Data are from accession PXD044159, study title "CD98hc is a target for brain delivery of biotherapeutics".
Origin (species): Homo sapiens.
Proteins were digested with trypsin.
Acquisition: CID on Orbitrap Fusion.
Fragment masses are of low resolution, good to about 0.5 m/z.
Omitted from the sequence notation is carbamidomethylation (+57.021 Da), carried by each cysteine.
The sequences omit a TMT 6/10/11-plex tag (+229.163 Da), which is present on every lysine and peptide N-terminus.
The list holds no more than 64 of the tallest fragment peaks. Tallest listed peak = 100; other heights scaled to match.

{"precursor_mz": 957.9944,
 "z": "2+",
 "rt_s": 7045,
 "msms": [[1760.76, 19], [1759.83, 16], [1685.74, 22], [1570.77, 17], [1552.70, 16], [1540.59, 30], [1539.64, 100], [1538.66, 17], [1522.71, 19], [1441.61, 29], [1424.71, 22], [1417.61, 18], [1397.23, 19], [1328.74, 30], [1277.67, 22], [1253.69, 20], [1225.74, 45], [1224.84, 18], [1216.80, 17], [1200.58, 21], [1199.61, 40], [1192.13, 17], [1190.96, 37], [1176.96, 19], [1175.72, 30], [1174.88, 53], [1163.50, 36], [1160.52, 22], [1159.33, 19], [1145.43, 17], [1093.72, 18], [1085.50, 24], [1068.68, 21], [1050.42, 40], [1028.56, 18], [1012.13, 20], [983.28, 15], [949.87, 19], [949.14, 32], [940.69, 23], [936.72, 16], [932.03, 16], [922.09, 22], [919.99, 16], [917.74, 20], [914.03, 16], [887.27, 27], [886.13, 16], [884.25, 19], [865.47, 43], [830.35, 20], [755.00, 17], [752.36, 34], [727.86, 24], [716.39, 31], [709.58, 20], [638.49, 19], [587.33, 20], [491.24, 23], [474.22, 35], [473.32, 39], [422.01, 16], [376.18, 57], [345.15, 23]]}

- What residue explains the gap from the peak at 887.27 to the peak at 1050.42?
  They sit 163.15 apart, and that matches tyrosine (Y) (residue mass 163.06).

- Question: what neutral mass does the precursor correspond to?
  1913.974 Da. Working: subtract the proton mass 1.00728 from the m/z, then multiply by 2.

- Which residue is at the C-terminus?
  That is lysine (K).

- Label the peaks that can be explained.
  b11: 1539.64
y1: 376.18
y5: 865.47
y8: 1199.61
b7: 1050.42
b8: 1163.50
y4: 752.36
precursor-H2O^2: 949.14
b4: 716.39
b11 M+1: 1540.59
y9: 1328.74
y10: 1441.61
b6: 887.27
y7: 1085.50
b1: 345.15
y2: 491.24
b10 or y10-NH3: 1424.71
b9: 1277.67
y8 M+1: 1200.58
b3: 587.33
b5: 830.35
b11-NH3: 1522.71
y6: 1028.56
b8-H2O: 1145.43
y11: 1570.77
y11-H2O: 1552.70

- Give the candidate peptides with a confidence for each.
  DELENGYINFDK (confidence 99%)

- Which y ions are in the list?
  y1, y2, y4, y5, y6, y7, y8, y9, y10 and y11.